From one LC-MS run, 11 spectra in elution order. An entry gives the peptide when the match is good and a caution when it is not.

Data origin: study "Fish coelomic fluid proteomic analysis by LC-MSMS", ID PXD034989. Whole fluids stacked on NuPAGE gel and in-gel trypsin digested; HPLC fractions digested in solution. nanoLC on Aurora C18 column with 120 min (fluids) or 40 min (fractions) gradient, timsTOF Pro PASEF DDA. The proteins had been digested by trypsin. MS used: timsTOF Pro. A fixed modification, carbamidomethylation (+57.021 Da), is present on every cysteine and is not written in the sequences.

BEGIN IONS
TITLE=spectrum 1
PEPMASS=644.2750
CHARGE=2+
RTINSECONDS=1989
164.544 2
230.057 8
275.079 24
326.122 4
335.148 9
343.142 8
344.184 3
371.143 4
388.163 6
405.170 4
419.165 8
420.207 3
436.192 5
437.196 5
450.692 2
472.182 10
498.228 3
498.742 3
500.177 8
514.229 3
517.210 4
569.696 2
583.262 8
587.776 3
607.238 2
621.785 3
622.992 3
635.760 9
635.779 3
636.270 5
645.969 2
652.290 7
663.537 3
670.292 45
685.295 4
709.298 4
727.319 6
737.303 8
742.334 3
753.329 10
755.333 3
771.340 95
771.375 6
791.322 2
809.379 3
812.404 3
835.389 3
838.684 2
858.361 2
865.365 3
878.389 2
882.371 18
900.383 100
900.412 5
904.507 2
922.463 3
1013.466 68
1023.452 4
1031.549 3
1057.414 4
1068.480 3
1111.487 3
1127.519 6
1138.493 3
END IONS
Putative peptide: CNIETSFTCR (almost certain)
Annotation: 275.079 -> b2, 335.148 -> y2, 388.163 -> b3, 419.165 -> y3-17, 436.192 -> y3, 450.692 -> y7(2+), 498.228 -> y8-18(2+), 500.177 -> b4-17, 517.210 -> b4, 583.262 -> y4, 635.760 -> precursor-17(2+), 652.290 -> y5-18, 670.292 -> y5, 753.329 -> y6-18, 771.340 -> y6, 882.371 -> y7-18, 900.383 -> y7, 1013.466 -> y8, 1127.519 -> y9

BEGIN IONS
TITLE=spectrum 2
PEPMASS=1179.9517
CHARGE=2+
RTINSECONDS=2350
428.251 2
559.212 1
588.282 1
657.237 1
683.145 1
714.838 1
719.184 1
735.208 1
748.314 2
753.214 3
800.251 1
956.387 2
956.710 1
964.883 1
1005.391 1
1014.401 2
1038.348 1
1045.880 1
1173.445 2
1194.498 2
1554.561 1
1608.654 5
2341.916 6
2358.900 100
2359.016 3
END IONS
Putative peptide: DSETCCPTSQTTWGCCPSPK (highly likely)
Annotation: 428.251 -> y4, 588.282 -> y5, 735.208 -> b6-18, 748.314 -> y6, 753.214 -> b6, 1005.391 -> y17-18(2+), 1014.401 -> y17(2+), 1038.348 -> b9, 1554.561 -> b13, 2358.900 -> precursor

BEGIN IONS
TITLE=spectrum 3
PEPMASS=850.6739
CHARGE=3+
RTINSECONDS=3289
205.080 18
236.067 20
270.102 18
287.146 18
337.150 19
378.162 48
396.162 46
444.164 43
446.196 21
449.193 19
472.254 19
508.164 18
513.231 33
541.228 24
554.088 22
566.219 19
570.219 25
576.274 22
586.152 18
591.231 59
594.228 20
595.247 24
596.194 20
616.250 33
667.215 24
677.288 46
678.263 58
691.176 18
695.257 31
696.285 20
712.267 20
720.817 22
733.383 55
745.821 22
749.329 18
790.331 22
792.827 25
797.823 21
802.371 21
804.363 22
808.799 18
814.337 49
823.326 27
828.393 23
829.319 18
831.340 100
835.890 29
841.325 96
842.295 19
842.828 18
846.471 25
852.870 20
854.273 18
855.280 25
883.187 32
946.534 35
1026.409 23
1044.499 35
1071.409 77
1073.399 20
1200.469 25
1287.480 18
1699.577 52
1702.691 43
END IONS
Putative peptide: VYDYYQTSDQSETEYSFHCQ (highly likely)
Annotation: 378.162 -> b3, 444.164 -> y3, 513.231 -> a4, 541.228 -> b4, 570.219 -> DYYQ internal, 591.231 -> y4, 678.263 -> y5, 814.337 -> b6-18, 823.326 -> y6-18, 841.325 -> y6, 1071.409 -> y8, 1200.469 -> y9, 1287.480 -> y10

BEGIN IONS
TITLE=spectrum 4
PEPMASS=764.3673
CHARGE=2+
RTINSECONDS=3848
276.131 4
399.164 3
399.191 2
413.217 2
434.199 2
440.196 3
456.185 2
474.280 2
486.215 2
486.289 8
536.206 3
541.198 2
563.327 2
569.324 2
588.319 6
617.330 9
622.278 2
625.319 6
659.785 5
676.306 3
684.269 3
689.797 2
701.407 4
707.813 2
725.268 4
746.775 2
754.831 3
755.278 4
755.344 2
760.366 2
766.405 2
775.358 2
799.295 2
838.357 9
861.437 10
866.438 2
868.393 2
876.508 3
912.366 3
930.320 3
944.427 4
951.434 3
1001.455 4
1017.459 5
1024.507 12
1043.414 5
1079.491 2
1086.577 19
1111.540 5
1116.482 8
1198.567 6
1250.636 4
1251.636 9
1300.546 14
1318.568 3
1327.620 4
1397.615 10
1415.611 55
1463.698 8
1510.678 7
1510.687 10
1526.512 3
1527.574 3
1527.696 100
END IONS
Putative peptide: ISESSYCINWIR (highly likely)
Annotation: 399.191 -> b4-18, 474.280 -> y3, 486.215 -> b5-18, 588.319 -> y4, 701.407 -> y5, 707.813 -> y11(2+), 861.437 -> y6, 1024.507 -> y7, 1111.540 -> y8, 1198.567 -> y9, 1327.620 -> y10, 1397.615 -> y11-17
Further peaks fit a co-eluting peptide: LPWDGPDDM(ox)PLEK [z=2] - 486.289 -> y4, 1017.459 -> y9, 1043.414 -> b9, 1415.611 -> y12

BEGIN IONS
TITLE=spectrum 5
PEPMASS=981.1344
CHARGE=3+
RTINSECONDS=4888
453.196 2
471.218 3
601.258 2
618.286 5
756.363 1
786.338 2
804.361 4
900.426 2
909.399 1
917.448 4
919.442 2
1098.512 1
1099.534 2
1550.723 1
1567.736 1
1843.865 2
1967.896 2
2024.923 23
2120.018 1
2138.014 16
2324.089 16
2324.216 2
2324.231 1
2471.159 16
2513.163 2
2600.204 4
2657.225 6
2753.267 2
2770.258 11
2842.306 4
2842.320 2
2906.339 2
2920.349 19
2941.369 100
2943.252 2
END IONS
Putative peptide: VANGEFWLGNDNLHYLTSQDDYTLR (highly likely)
Annotation: 471.218 -> b5, 601.258 -> b6-17, 618.286 -> b6, 756.363 -> y12(2+), 804.361 -> b7, 900.426 -> b8-17, 917.448 -> b8, 1098.512 -> y9, 1567.736 -> b14, 1843.865 -> b16, 1967.896 -> y16, 2024.923 -> y17, 2120.018 -> y18-18, 2138.014 -> y18, 2324.089 -> y19, 2471.159 -> y20, 2600.204 -> y21, 2657.225 -> y22, 2753.267 -> y23-18, 2842.306 -> y24, 2941.369 -> precursor

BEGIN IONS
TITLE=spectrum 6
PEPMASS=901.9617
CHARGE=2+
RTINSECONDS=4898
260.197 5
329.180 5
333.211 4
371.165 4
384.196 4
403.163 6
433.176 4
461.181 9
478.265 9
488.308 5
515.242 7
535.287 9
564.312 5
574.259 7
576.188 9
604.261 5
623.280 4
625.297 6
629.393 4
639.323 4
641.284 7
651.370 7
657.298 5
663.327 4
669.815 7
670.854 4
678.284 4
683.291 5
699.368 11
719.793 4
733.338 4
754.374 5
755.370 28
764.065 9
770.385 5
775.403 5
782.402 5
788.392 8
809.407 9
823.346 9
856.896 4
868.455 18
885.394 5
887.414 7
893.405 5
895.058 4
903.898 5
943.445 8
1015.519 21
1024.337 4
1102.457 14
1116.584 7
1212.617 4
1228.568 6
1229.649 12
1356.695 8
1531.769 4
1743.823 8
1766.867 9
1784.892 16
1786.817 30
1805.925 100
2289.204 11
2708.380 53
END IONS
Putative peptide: INSMQTIFLGYGPSFK (highly likely)
Annotation: 461.181 -> NSMQ internal, 478.265 -> y4, 535.287 -> y5, 574.259 -> b5, 657.298 -> b6-18, 670.854 -> y12-17(2+), 755.370 -> y7, 770.385 -> b7-18, 788.392 -> b7, 868.455 -> y8, 1015.519 -> y9, 1212.617 -> y11-17, 1229.649 -> y11

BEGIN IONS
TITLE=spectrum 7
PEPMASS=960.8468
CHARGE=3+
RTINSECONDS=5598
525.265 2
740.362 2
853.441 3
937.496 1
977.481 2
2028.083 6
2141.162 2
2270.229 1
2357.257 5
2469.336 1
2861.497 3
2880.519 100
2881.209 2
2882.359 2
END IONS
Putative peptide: APNELSQLPTLDGVIQVKPWDYLQR (about even)
Annotation: 525.265 -> b5, 740.362 -> b7, 853.441 -> b8, 977.481 -> y7, 2028.083 -> y17, 2141.162 -> y18, 2469.336 -> y21, 2880.519 -> precursor

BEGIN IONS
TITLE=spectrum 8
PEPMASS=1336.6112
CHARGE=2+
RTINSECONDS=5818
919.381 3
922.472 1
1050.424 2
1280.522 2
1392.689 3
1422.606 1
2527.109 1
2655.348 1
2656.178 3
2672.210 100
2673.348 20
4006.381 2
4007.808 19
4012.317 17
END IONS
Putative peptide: TMEDSQNLMMVAAEQAQFMANLAK (about even)
Annotation: 919.381 -> b8, 922.472 -> y8, 1050.424 -> b9, 1280.522 -> b11, 1392.689 -> y13, 1422.606 -> b13, 2672.210 -> precursor

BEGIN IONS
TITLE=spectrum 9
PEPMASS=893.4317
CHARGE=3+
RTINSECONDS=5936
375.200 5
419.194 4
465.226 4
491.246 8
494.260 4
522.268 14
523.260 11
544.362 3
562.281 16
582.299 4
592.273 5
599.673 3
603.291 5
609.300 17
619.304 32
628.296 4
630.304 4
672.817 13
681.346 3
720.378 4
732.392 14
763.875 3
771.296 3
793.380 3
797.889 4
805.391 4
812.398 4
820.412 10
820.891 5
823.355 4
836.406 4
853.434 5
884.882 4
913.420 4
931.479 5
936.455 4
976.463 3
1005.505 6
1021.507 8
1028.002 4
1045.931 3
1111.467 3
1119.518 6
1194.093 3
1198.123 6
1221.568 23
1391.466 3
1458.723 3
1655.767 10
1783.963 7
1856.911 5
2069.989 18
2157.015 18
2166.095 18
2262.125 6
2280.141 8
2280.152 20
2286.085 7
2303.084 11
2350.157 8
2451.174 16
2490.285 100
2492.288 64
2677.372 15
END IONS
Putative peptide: NIFFSPFSVSM(ox)ALSELCLGAGGETK (highly likely)
Annotation: 375.200 -> b3, 419.194 -> SPFS internal, 491.246 -> y5, 522.268 -> b4, 562.281 -> y6, 592.273 -> b5-17, 609.300 -> b5, 619.304 -> y7, 732.392 -> y8, 836.406 -> b7-17, 853.434 -> b7, 913.420 -> y18(2+), 1005.505 -> y10, 1021.507 -> b9-18, 1221.568 -> y12, 1655.767 -> b15-18, 2069.989 -> y20, 2157.015 -> y21, 2286.085 -> y22-18, 2451.174 -> y23

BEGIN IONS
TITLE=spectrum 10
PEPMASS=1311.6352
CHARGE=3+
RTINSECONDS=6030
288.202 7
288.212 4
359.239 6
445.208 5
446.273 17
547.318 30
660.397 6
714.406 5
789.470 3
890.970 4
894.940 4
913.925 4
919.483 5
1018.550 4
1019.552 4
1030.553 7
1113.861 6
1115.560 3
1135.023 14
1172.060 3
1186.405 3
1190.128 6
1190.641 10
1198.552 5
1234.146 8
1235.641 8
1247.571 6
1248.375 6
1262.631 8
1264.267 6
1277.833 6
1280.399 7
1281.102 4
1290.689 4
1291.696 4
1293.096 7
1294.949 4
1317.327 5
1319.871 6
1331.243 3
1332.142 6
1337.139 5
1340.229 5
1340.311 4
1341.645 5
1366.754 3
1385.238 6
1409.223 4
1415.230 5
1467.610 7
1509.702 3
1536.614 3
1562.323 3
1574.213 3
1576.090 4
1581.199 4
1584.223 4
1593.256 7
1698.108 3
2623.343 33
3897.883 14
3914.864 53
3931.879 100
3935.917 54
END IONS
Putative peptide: MPYGCGEQNM(ox)AVLSPNIYILQYLENTEQLTSAIR (less likely) or M(ox)PYGCGEQNMAVLSPNIYILQYLENTEQLTSAIR (less likely)
Annotation for the first candidate: 288.202 -> y2, 359.239 -> y3, 446.273 -> y4, 547.318 -> y5, 660.397 -> y6, 1018.550 -> y9, 1019.552 -> y9 13C, 1115.560 -> y10-17, 1190.128 -> y20(2+), 1467.610 -> b13, 1536.614 -> b14-18

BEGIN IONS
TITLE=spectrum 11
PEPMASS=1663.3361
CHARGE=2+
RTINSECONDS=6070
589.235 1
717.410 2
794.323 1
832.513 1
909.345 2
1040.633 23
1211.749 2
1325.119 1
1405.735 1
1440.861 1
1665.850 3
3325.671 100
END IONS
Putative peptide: IYEDSDADLQLQGFYEEVAVPLLTDIQLK (about even)
Annotation: 717.410 -> y6, 794.323 -> b7, 909.345 -> b8, 1040.633 -> y9, 3325.671 -> precursor